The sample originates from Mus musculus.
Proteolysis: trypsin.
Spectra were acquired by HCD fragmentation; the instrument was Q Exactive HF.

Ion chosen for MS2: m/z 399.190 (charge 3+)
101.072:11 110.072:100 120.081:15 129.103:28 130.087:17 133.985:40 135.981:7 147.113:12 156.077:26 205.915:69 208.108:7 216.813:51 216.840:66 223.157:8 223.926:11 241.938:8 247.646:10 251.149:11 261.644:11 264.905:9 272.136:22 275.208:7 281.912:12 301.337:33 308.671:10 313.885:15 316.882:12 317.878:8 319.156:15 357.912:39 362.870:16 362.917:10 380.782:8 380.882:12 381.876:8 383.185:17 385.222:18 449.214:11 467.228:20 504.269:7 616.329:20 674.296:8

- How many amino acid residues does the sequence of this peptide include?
  Number of residues: 9.

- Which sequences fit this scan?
  RDLHDQFQH
Conf.: 0.98

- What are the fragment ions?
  {"110.072": "Imm-H", "156.077": "y1", "272.136": "b2", "385.222": "b3", "383.185": "b6 2+", "319.156": "b5 2+", "120.081": "Imm-F", "101.072": "Imm-Q", "261.644": "b4 2+", "674.296": "y5", "504.269": "b4-H2O"}

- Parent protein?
  Vacuolar protein sorting-associated protein 11 homolog (Vps11, Q91W86), residues 878 to 886.

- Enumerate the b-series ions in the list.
  b2, b3, b4, b5 and b6.

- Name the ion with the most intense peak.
  At m/z 110.072: Imm-H, corresponding to the immonium ion of histidine.

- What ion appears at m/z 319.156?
  m/z 319.156 represents b5 2+, namely the first 5 residues (RDLHD), charge 2+.